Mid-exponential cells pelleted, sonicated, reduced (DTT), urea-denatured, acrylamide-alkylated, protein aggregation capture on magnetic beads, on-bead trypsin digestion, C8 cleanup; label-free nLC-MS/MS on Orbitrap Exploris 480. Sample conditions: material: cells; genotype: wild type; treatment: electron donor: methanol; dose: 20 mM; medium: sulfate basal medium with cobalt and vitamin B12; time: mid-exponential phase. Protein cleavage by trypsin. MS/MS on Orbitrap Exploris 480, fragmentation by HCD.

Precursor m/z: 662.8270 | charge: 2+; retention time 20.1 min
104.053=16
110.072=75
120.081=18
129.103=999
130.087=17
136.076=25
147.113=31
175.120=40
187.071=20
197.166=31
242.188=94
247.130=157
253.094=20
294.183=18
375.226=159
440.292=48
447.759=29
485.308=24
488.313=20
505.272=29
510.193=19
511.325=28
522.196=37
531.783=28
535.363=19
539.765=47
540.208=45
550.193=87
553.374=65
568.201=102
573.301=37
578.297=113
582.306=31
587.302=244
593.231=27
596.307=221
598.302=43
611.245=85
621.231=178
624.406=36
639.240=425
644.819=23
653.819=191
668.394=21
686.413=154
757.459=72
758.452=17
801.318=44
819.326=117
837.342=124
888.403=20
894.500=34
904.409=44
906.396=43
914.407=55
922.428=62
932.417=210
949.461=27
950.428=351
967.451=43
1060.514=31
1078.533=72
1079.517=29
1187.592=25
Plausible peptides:
  EGEDHAPTLKLD: 0.99
Chemical formula: C56H89N15O22
Observed mass: 1323.639 Da
Order not shown by the fragments: P7-T8
Peak annotations:
m/z 110.072: imm. H
m/z 187.071: b2
m/z 242.188: int(LK)
m/z 247.130: y2
m/z 253.094: int(DH)
m/z 375.226: y3
m/z 440.292: int(PTLK)
m/z 447.759: y8^2
m/z 488.313: y4
m/z 505.272: y9^2
m/z 539.765: b10^2
m/z 540.208: a5
m/z 550.193: b5-18
m/z 553.374: int(PTLKL)
m/z 568.201: b5
m/z 587.302: b11-18^2
m/z 596.307: b11^2
m/z 598.302: y11^2
m/z 611.245: a6
m/z 621.231: b6-18
m/z 639.240: b6
m/z 653.819: prec-18^2
m/z 686.413: y6
m/z 819.326: b8-18
m/z 837.342: b8
m/z 922.428: a9
m/z 932.417: b9-18
m/z 950.428: b9
m/z 1060.514: b10-18